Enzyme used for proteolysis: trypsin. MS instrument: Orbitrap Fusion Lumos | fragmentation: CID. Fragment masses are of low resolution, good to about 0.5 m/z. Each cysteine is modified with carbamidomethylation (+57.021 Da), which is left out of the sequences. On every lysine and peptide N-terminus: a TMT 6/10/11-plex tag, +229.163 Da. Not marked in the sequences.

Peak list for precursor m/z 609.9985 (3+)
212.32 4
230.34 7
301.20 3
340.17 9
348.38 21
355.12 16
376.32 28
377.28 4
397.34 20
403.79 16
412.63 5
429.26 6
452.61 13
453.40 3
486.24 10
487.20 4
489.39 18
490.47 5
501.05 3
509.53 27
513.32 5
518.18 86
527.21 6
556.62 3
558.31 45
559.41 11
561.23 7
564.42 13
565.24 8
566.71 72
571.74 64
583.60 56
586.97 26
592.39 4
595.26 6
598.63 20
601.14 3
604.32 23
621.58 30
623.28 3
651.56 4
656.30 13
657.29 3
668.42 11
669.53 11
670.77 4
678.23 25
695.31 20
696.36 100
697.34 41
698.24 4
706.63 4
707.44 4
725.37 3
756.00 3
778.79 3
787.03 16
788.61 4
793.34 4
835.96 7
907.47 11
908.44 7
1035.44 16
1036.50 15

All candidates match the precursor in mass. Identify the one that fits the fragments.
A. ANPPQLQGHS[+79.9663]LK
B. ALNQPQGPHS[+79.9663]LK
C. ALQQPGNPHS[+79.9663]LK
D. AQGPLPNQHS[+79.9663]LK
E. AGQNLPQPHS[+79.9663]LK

It is D, AQGPLPNQHS[+79.9663]LK. Count the b and y ions that match: 10 for A, 10 for B, 10 for C, 17 for D and 12 for E.

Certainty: 99%
Interpreted peaks: 376.32 = y1, 489.39 = y2, 656.30 = y3, 566.71 = y7++, 301.20 = b1, 429.26 = b2, 486.24 = b3, 696.36 = b5, 907.47 = b7, 586.97 = b9++, 558.31 = y3-H3PO4, 695.31 = y4-H3PO4, 348.38 = y4-H3PO4++, 651.56 = y10-H3PO4++, 621.58 = b10-H3PO4++, 668.42 = a5, 397.34 = b6++ or y4++, 518.18 = y6++ or b8++, 678.23 = b5-H2O or b11-H3PO4++, 1035.44 = y6 or b8, 604.32 = precursor-H2O+++, 377.28 = y1 M+1, 487.20 = b3 M+1, 490.47 = y2 M+1, 559.41 = y3-H3PO4 M+1, 657.29 = y3 M+1, 697.34 = b5 M+1, 908.44 = b7 M+1